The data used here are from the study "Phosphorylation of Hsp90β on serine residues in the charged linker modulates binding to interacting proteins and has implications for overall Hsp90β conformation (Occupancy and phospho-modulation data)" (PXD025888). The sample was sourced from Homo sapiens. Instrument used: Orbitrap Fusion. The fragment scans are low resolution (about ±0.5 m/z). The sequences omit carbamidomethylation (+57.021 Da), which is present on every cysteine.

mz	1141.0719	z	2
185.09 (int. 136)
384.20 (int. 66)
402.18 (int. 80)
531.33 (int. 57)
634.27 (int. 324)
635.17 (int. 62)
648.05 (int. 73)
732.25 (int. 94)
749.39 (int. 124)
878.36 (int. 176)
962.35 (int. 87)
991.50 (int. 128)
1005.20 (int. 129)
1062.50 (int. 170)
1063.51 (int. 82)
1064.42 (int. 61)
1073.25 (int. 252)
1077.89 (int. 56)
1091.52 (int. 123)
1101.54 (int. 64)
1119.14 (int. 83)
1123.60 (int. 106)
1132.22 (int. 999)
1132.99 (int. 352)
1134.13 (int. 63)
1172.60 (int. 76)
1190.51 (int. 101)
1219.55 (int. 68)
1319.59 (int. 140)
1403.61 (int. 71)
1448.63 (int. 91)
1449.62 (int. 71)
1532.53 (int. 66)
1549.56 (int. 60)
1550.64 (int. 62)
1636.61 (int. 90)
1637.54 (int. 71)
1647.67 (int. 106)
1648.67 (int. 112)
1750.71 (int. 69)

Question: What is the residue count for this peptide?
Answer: 19 residues in total.

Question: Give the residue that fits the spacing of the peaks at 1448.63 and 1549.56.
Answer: Observed 100.93, residue mass 101.05, matched to threonine (T).

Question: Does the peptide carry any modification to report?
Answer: Yes, the peptide bears a heavy SILAC label on K1, a heavy SILAC label on K2, a heavy SILAC label on K18 and a heavy SILAC label on R19.

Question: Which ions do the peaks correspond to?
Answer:
  185.09 y1
  634.27 y5
  749.39 y6
  878.36 y7
  991.50 y8
  1062.50 y9
  1190.51 y10
  1319.59 y11
  1448.63 y12
  1549.56 y13
  1636.61 y14
  1750.71 y15
  1005.20 y17++
  1073.25 y18++
  402.18 b3
  531.33 b4
  962.35 b8
  1091.52 b9
  1219.55 b10
  1403.61 b12
  1647.67 b14
  1172.60 y10-H2O
  384.20 b3-H2O
  732.25 b6 or y6-NH3
  1132.22 p-H2O++
  635.17 y5 isotope
  1063.51 y9 isotope
  1449.62 y12 isotope
  1550.64 y13 isotope
  1637.54 y14 isotope
  1648.67 b14 isotope

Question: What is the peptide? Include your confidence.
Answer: K[+8.0142]K[+8.0142]EENSTEEQALEDQNAK[+8.0142]R[+10.0083] (confidence 99%)